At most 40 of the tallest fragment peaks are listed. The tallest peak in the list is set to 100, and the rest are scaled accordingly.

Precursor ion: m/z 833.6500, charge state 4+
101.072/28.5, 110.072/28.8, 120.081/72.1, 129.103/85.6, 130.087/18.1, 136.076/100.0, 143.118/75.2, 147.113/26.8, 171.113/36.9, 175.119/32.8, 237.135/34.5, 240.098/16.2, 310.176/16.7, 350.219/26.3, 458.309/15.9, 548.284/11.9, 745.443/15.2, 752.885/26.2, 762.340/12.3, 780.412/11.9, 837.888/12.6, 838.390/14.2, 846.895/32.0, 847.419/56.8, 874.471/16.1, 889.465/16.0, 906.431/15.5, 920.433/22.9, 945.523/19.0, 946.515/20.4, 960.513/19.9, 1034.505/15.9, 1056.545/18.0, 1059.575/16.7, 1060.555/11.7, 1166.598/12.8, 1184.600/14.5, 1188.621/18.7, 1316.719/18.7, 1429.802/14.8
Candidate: AVETKDERFEQSASNFYQQQAEGHKLYK
Confidence: 0.90
Runners-up: none found
Elemental formula: C146H219N41O49
Bond coverage: 8 of 27
Protein match: Bridging integrator 2 (BIN2, Q9UBW5)
Species: Homo sapiens
Stretches of unproven order: A1-V2, E3-N15, Y17-Q20, G23-L26
Assigned peaks:
101.072/28.5 [Q immonium], 110.072/28.8 [H immonium], 120.081/72.1 [F immonium], 129.103/85.6 [y1-H2O], 130.087/18.1 [y1-NH3], 136.076/100.0 [Y immonium], 143.118/75.2 [a2], 147.113/26.8 [y1], 171.113/36.9 [b2], 175.119/32.8 [none], 237.135/34.5 [none], 240.098/16.2 [none], 310.176/16.7 [y2], 350.219/26.3 [none], 458.309/15.9 [none], 548.284/11.9 [none], 745.443/15.2 [y6], 752.885/26.2 [none], 762.340/12.3 [none], 780.412/11.9 [none], 837.888/12.6 [b15-H2O^2+], 838.390/14.2 [b15-NH3^2+], 846.895/32.0 [b15^2+], 847.419/56.8 [none], 874.471/16.1 [y7], 889.465/16.0 [none], 906.431/15.5 [none], 920.433/22.9 [b16^2+], 945.523/19.0 [y8], 946.515/20.4 [none], 960.513/19.9 [none], 1034.505/15.9 [none], 1056.545/18.0 [y9-NH3], 1059.575/16.7 [none], 1060.555/11.7 [none], 1166.598/12.8 [none], 1184.600/14.5 [y10-NH3], 1188.621/18.7 [none], 1316.719/18.7 [none], 1429.802/14.8 [none]

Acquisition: The sample comes from Homo sapiens. Experimental condition: material: peripheral blood mononuclear cells; treatment: untreated control; extract: cytoplasmic proteins; method: LC-MS/MS, Q Exactive. The sample was digested using trypsin. Fragmentation was done with HCD.